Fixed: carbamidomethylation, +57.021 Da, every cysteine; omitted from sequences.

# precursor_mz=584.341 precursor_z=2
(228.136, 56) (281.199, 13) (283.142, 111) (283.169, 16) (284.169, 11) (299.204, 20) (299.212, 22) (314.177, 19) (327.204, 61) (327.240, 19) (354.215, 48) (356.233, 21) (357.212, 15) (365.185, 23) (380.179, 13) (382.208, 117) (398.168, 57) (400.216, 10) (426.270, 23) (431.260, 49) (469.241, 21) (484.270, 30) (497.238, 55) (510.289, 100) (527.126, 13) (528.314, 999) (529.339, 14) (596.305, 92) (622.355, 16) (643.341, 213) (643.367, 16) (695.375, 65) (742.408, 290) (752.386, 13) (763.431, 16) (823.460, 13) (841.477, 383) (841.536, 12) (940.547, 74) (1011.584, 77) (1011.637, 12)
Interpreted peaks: 431.260 y4+ | 528.314 y5+ +P | 643.341 y6+ +D | 742.408 y7+ +V | 841.477 y8+ +V | 940.547 y9+ +V | 1011.584 y10+ +A | 228.136 b3+ +GVA | 327.204 b4+ +V | 426.270 b5+ +V | 357.212 y3-NH3+ | 823.460 y8-H2O+ | 622.355 b7-H2O+ | 283.142 int. PGQ | 382.208 int. PGQV | 398.168 int. DPGQ
ID: GVAVVVDPGQVK (firm, 99%)
Share of listed intensity explained: 79% | Bond coverage: 7 of 11

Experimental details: Whole fluids stacked on NuPAGE gel and in-gel trypsin digested; HPLC fractions digested in solution. nanoLC on Aurora C18 column with 120 min (fluids) or 40 min (fractions) gradient, timsTOF Pro PASEF DDA. The proteins were cleaved with trypsin. MS used: timsTOF Pro.